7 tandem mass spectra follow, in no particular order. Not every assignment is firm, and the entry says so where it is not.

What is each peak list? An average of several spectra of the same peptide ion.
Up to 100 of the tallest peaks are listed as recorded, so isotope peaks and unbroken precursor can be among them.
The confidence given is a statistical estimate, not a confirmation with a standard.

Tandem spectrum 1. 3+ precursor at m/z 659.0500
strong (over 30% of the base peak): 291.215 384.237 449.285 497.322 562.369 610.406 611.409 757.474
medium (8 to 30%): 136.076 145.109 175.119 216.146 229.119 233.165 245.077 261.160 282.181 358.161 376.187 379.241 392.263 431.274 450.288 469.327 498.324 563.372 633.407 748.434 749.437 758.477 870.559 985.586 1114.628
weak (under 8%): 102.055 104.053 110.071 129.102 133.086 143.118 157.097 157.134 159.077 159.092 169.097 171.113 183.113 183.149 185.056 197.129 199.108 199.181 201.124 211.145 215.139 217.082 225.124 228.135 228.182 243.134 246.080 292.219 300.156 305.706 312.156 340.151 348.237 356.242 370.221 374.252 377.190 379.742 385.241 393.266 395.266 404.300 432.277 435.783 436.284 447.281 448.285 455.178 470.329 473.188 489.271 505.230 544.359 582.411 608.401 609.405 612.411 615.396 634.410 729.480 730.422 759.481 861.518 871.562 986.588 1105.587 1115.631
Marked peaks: 291.215: y1 +K[iTRAQ4plex] | 392.263: y2 +T | 449.285: y3 +G | 562.369: y4 +I | 633.407: y5 +A | 748.434: y6 +D | 861.518: y7 +L | 1105.587: y9 +DE | 216.146: b1 +[iTRAQ4plex]-A | 384.237: b3 +PA | 497.322: b4 +I | 610.406: b5 +I | 757.474: b6 +F | 870.559: b7 +I | 985.586: b8 +D | 1114.628: b9 +E | 374.252: y2-H2O | 431.274: y3-H2O | 544.359: y4-H2O | 615.396: y5-H2O | 730.422: y6-H2O | 356.242: a3 | 469.327: a4 | 582.411: a5 | 729.480: a6 | 143.118: internal-IG-CO | 159.077: internal-GT | 169.097: internal-PA | 171.113: internal-IG | 201.124: internal-ID-CO | 215.139: internal-EL-CO | 217.082: internal-DE-CO | 225.124: internal-EL-H2O | 229.119: internal-ID | 233.165: internal-IF-CO | 243.134: internal-EL | 245.077: internal-DE | 261.160: internal-IF | 282.181: internal-PAI | 300.156: internal-LDA | 340.151: internal-IDE-H2O | 358.161: internal-IDE | 376.187: internal-FID | 395.266: internal-PAII | 473.188: internal-DELD | 489.271: internal-IFID | 505.230: internal-FIDE | 102.055: imm(E) | 145.109: cleaved tag | 246.080: internal-DE 13C | 292.219: y1 13C | 377.190: internal-FID 13C | 385.241: b3 13C | 393.266: y2 13C | 432.277: y3-H2O 13C | 450.288: y3 13C | 470.329: a4 13C | 498.324: b4 13C | 563.372: y4 13C | 611.409: b5 13C | 612.411: b5 13C2 | 634.410: y5 13C | 749.437: y6 13C | 758.477: b6 13C | 759.481: b6 13C2 | 871.562: b7 13C | 986.588: b8 13C | 1115.631: b9 13C
Peptide matches:
1. [iTRAQ4plex]-APAIIFIDELDAIGTK[iTRAQ4plex] - 99%
Modifications: an iTRAQ 4-plex tag on the N-terminus and an iTRAQ 4-plex tag on K16
Theoretical neutral mass: 1974.1281 Da

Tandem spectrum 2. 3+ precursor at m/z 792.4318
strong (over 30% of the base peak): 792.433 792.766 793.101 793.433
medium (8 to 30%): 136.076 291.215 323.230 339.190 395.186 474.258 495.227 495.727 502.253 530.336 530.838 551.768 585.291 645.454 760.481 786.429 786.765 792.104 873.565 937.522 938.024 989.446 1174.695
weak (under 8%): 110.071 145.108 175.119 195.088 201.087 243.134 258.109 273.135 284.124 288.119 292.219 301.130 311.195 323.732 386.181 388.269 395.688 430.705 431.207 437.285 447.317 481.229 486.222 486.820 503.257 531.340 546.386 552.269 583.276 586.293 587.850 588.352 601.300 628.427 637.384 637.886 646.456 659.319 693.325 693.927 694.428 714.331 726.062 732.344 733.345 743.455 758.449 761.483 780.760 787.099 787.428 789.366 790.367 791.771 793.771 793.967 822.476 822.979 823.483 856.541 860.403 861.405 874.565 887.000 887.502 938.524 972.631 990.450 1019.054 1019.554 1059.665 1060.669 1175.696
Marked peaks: 291.215: y1 +K[iTRAQ4plex] | 447.317: y2 +R | 546.386: y3 +V | 645.454: y4 +V | 323.230: y4++ | 760.481: y5 +D | 873.565: y6 +L | 437.285: y6++ | 972.631: y7 +V | 486.820: y7++ | 1059.665: y8 +S | 530.336: y8++ | 1174.695: y9 +D | 587.850: y9++ | 637.384: y10++ +V | 693.927: y11++ +L | 758.449: y12++ +E | 822.476: y14++ +GA | 887.000: y15++ +E | 937.522: y16++ +T | 1019.054: y17++ +Y | 339.190: b2 +[iTRAQ4plex]-GH | 502.253: b3 +Y | 732.344: b5 +TE | 789.366: b6 +G | 395.186: b6++ | 860.403: b7 +A | 430.705: b7++ | 989.446: b8 +E | 495.227: b8++ | 551.768: b9++ +L | 601.300: b10++ +V | 628.427: y4-NH3 | 743.455: y5-NH3 | 856.541: y6-NH3 | 585.291: b4-H2O | 714.331: b5-H2O | 386.181: b6-H2O++ | 486.222: b8-H2O++ | 693.325: b12-H2O++ | 311.195: a2 | 474.258: a3 | 786.429: precursor-H2O+++ | 792.433: precursor+++ | 201.087: internal-AE | 243.134: internal-EL | 258.109: internal-EGA | 273.135: internal-HY-CO | 288.119: internal-TEG | 301.130: internal-HY | 110.071: imm(H) | 136.076: imm(Y) | 145.108: cleaved tag | 292.219: y1 13C | 323.732: y4++ 13C | 395.688: b6++ 13C | 431.207: b7++ 13C | 495.727: b8++ 13C | 503.257: b3 13C | 530.838: y8++ 13C | 531.340: y8++ 13C2 | 552.269: b9++ 13C | 586.293: b4-H2O 13C | 588.352: y9++ 13C | 637.886: y10++ 13C | 646.456: y4 13C | 694.428: y11++ 13C | 733.345: b5 13C | 761.483: y5 13C | 786.765: precursor-H2O+++ 13C | 787.099: precursor-H2O+++ 13C2 | 787.428: precursor-H2O+++ 13C3 | 790.367: b6 13C | 792.766: precursor+++ 13C | 793.101: precursor+++ 13C2 | 793.433: precursor+++ 13C3 | 822.979: y14++ 13C | 823.483: y14++ 13C2 | 861.405: b7 13C | 874.565: y6 13C | 887.502: y15++ 13C | 938.024: y16++ 13C | 938.524: y16++ 13C2 | 990.450: b8 13C | 1019.554: y17++ 13C | 1060.669: y8 13C | 1175.696: y9 13C
Peptide matches:
1. [iTRAQ4plex]-GHYTEGAELVDSVLDVVRK[iTRAQ4plex] - 99%
Modifications: an iTRAQ 4-plex tag on the N-terminus and an iTRAQ 4-plex tag on K19
Theoretical neutral mass: 2374.2736 Da

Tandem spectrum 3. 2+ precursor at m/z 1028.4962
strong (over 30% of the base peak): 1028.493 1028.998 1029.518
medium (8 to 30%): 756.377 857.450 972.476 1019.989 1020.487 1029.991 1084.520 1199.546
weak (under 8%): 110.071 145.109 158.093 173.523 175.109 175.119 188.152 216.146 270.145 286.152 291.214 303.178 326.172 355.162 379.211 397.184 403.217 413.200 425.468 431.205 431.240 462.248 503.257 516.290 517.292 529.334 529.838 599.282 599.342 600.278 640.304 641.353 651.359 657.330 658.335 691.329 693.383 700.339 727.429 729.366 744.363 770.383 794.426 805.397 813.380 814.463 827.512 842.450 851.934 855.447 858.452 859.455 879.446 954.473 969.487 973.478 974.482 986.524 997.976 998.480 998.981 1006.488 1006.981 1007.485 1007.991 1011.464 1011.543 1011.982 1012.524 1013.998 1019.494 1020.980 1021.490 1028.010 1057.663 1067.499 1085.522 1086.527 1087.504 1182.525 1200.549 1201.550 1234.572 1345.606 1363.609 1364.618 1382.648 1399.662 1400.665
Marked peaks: 175.119: y1 +R | 303.178: y2 +Q | 431.240: y3 +Q | 657.330: y5 +PE | 744.363: y6 +S | 857.450: y7 +L | 972.476: y8 +D | 1087.504: y9 +D | 1234.572: y10 +F | 1363.609: y11 +E | 216.146: b1 +[iTRAQ4plex]-A | 379.211: b2 +Y | 693.383: b5 +TGR | 969.487: b7 +EF | 1084.520: b8 +D | 1199.546: b9 +D | 600.278: b9++ | 1399.662: b11 +LS | 700.339: b11++ | 813.380: b13++ +PE | 158.093: y1-NH3 | 286.152: y2-NH3 | 640.304: y5-NH3 | 954.473: y8-H2O | 1345.606: y11-H2O | 462.248: b3-H2O | 805.397: b6-NH3 | 1067.499: b8-NH3 | 1182.525: b9-NH3 | 1382.648: b11-NH3 | 691.329: b11-H2O++ | 188.152: a1 | 1019.494: precursor-H2O++ | 1019.989: precursor-NH3++ | 1028.493: precursor++ | 355.162: internal-PEQ | 413.200: internal-DLSP | 145.109: cleaved tag | 658.335: y5 13C | 858.452: y7 13C | 859.455: y7 13C2 | 973.478: y8 13C | 974.482: y8 13C2 | 1020.487: precursor-NH3++ 13C | 1020.980: precursor-NH3++ 13C2 | 1021.490: precursor-NH3++ 13C3 | 1028.998: precursor++ 13C | 1085.522: b8 13C | 1086.527: b8 13C2 | 1200.549: b9 13C | 1201.550: b9 13C2 | 1364.618: y11 13C | 1400.665: b11 13C
Peptide matches:
1. [iTRAQ4plex]-AYTGREFDDLSPEQQR - 99%
Modifications: an iTRAQ 4-plex tag on the N-terminus
Theoretical neutral mass: 2054.9779 Da

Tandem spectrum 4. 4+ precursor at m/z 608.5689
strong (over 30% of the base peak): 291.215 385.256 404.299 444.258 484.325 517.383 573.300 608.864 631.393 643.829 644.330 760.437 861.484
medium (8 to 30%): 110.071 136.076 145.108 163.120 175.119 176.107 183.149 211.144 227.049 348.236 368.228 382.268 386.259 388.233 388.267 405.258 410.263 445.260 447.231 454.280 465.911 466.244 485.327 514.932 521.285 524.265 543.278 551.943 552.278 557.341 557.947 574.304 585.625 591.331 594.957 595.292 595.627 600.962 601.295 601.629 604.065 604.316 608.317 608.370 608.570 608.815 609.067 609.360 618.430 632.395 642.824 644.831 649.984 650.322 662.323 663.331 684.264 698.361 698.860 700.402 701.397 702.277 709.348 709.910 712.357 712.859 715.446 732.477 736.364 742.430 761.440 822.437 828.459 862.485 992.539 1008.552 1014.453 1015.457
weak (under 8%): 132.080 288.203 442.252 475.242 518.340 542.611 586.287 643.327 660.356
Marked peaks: 175.119: y1 +R | 288.203: y2 +L | 385.256: y3 +P | 484.325: y4 +V | 631.393: y5 +F | 760.437: y6 +E | 861.484: y7 +T | 1008.552: y8 +F | 444.258: b3 +[iTRAQ4plex]-ALD | 573.300: b4 +E | 736.364: b5 +Y | 1014.453: b7 +YD | 643.829: b8++ +K[iTRAQ4plex] | 712.357: b9++ +H | 475.242: b9+++ | 524.265: b10+++ +F | 557.947: b11+++ +T | 600.962: b12+++ +E | 649.984: b13+++ +F | 368.228: y3-NH3 | 742.430: y6-H2O | 700.402: y10-H2O++ | 604.065: precursor-H2O++++ | 604.316: precursor-NH3++++ | 608.570: precursor++++ | 183.149: internal-PL-CO | 211.144: internal-PL | 382.268: internal-K[iTRAQ4plex]H-CO | 388.233: internal-DK[iTRAQ4plex] | 410.263: internal-K[iTRAQ4plex]H | 110.071: imm(H) | 136.076: imm(Y) | 145.108: cleaved tag | 386.259: y3 13C | 445.260: b3 13C | 485.327: y4 13C | 574.304: b4 13C | 601.295: b12+++ 13C | 601.629: b12+++ 13C2 | 608.815: precursor++++ 13C | 609.067: precursor++++ 13C2 | 632.395: y5 13C | 644.330: b8++ 13C | 644.831: b8++ 13C2 | 650.322: b13+++ 13C | 712.859: b9++ 13C | 761.440: y6 13C | 862.485: y7 13C | 1015.457: b7 13C
Peptide matches:
1. [iTRAQ4plex]-ALDEYYDK[iTRAQ4plex]HFTEFVPLR - 99%
Modifications: an iTRAQ 4-plex tag on the N-terminus and an iTRAQ 4-plex tag on K8
Theoretical neutral mass: 2430.2463 Da

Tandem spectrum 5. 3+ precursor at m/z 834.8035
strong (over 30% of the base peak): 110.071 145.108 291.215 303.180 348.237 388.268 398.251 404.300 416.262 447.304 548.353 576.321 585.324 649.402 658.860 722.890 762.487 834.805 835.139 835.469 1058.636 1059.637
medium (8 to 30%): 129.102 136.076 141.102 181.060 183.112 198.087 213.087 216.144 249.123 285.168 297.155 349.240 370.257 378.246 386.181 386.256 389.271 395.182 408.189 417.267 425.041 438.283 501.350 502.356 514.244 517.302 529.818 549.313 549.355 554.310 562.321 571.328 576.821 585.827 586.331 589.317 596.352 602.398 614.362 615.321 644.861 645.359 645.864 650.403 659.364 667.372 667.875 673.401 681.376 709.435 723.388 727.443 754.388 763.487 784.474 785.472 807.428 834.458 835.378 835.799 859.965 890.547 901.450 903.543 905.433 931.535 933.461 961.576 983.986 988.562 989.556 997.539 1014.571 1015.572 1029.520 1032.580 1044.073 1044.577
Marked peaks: 291.215: y1 +K[iTRAQ4plex] | 348.237: y2 +G | 447.304: y3 +V | 548.353: y4 +T | 649.402: y5 +T | 762.487: y6 +L | 890.547: y7 +Q | 961.576: y8 +A | 1058.636: y9 +P | 529.818: y9++ | 667.372: y11++ +FQ | 859.965: y14++ +FTH | 1044.073: y18++ | 216.144: b1 +[iTRAQ4plex]-A | 303.180: b2 +S | 416.262: b3 +L | 614.362: b5 +PT | 727.443: b6 +L | 784.474: b7 +G | 931.535: b8 +F | 1032.580: b9 +T | 585.324: b10++ +H | 658.860: b11++ +F | 722.890: b12++ +Q | 285.168: b2-H2O | 398.251: b3-H2O | 596.352: b5-H2O | 709.435: b6-H2O | 1014.571: b9-H2O | 576.321: b10-H2O++ | 388.268: a3 | 903.543: a8 | 834.805: precursor+++ | 249.123: internal-FT | 297.155: internal-QPA | 386.181: internal-FTH | 514.244: internal-THFQ | 110.071: imm(H) | 145.108: cleaved tag | 349.240: y2 13C | 389.271: a3 13C | 417.267: b3 13C | 549.355: y4 13C | 576.821: b10-H2O++ 13C | 585.827: b10++ 13C | 586.331: b10++ 13C2 | 650.403: y5 13C | 659.364: b11++ 13C | 667.875: y11++ 13C | 723.388: b12++ 13C | 763.487: y6 13C | 785.472: b7 13C | 835.139: precursor+++ 13C | 835.469: precursor+++ 13C2 | 835.799: precursor+++ 13C3 | 1015.572: b9-H2O 13C | 1044.577: y18++ 13C | 1059.637: y9 13C
Peptide matches:
1. [iTRAQ4plex]-ASLPTLGFTHFQPAQLTTVGK[iTRAQ4plex] - 99%
Modifications: an iTRAQ 4-plex tag on the N-terminus and an iTRAQ 4-plex tag on K21
Theoretical neutral mass: 2501.3886 Da

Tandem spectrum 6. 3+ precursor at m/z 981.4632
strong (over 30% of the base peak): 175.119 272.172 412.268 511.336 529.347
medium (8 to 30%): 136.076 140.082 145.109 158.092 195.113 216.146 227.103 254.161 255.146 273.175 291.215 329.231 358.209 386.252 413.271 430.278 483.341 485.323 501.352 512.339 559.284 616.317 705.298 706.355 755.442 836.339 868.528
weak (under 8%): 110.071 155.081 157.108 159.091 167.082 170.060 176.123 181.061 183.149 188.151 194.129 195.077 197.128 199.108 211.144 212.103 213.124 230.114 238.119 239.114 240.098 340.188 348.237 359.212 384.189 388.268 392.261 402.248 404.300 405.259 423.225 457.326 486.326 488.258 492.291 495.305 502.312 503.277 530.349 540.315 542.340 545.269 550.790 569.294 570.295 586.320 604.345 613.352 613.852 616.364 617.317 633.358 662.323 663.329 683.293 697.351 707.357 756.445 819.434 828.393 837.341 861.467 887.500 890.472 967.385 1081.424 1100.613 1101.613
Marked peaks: 175.119: y1 +R | 272.172: y2 +P | 836.339: y7 | 967.385: y8 +M | 1081.424: y9 +N | 216.146: b1 +[iTRAQ4plex]-A | 329.231: b2 +L | 430.278: b3 +T | 529.347: b4 +V | 755.442: b6 +PE | 868.528: b7 +L | 157.108: y1-H2O | 158.092: y1-NH3 | 254.161: y2-H2O | 255.146: y2-NH3 | 412.268: b3-H2O | 511.336: b4-H2O | 188.151: a1 | 501.352: a4 | 197.128: internal-VP | 199.108: internal-PE-CO | 212.103: internal-TQ-H2O | 227.103: internal-PE | 230.114: internal-TQ | 340.188: internal-PEL | 569.294: internal-PELTQ | 697.351: internal-PELTQQ | 145.109: cleaved tag | 176.123: y1 13C | 273.175: y2 13C | 413.271: b3-H2O 13C | 512.339: b4-H2O 13C | 530.349: b4 13C | 570.295: internal-PELTQ 13C | 756.445: b6 13C | 837.341: y7 13C
Peptide matches:
1. [iTRAQ4plex]-ALTVPELTQQM[Oxidation]FDARNMM[Oxidation]AAC[Carbamidomethyl]DPR - 80%
2. [iTRAQ4plex]-ALTVPELTQQM[Oxidation]FDARNM[Oxidation]MAAC[Carbamidomethyl]DPR - 5%
Localization is not certain.

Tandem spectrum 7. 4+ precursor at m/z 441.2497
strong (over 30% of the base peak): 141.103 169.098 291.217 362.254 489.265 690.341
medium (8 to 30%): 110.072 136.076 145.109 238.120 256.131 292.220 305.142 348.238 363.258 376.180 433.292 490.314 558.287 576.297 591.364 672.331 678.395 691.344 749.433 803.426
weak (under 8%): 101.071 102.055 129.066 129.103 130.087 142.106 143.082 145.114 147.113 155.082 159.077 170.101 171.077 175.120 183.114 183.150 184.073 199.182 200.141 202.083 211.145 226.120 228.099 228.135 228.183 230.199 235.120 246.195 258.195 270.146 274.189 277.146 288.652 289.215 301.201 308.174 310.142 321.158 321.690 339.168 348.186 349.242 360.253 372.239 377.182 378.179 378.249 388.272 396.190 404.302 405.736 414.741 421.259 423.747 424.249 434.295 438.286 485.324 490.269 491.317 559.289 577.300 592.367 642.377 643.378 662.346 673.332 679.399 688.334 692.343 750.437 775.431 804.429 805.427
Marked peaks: 291.217: y1 +K[iTRAQ4plex] | 362.254: y2 +A | 433.292: y3 +A | 490.314: y4 +G | 591.364: y5 +T | 678.395: y6 +S | 749.433: y7 +A | 423.747: y8++ +P | 305.142: b1 +[iTRAQ4plex]-C[Carbamidomethyl] | 376.180: b2 +A | 489.265: b3 +L | 576.297: b4 +S | 690.341: b5 +N | 803.426: b6 +I | 274.189: y1-NH3 | 414.741: y8-H2O++ | 558.287: b4-H2O | 672.331: b5-H2O | 277.146: a1 | 348.186: a2 | 662.346: a5 | 775.431: a6 | 101.071: internal-GA-CO | 129.066: internal-GA | 141.103: internal-PA-CO | 143.082: internal-AA | 159.077: internal-AS | 169.098: internal-PA | 183.150: internal-IP-CO | 184.073: internal-SN-H2O | 200.141: internal-NI-CO | 202.083: internal-SN | 211.145: internal-IP | 228.135: internal-NI | 238.120: internal-PAS-H2O | 256.131: internal-PAS | 145.109: cleaved tag | 142.106: internal-PA-CO 13C | 170.101: internal-PA 13C | 292.220: y1 13C | 363.258: y2 13C | 377.182: b2 13C | 424.249: y8++ 13C | 434.295: y3 13C | 490.269: b3 13C | 491.317: y4 13C | 559.289: b4-H2O 13C | 577.300: b4 13C | 592.367: y5 13C | 673.332: b5-H2O 13C | 679.399: y6 13C | 691.344: b5 13C | 692.343: b5 13C2 | 750.437: y7 13C | 804.429: b6 13C | 805.427: b6 13C2
Peptide matches:
1. [iTRAQ4plex]-C[Carbamidomethyl]ALSNIIPASTGAAK[iTRAQ4plex] - 99%
Modifications: an iTRAQ 4-plex tag on the N-terminus, carbamidomethylation on C1 and an iTRAQ 4-plex tag on K15
Theoretical neutral mass: 1760.9698 Da

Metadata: The sample analysed here came from Plasmodium falciparum. Fragmented using HCD.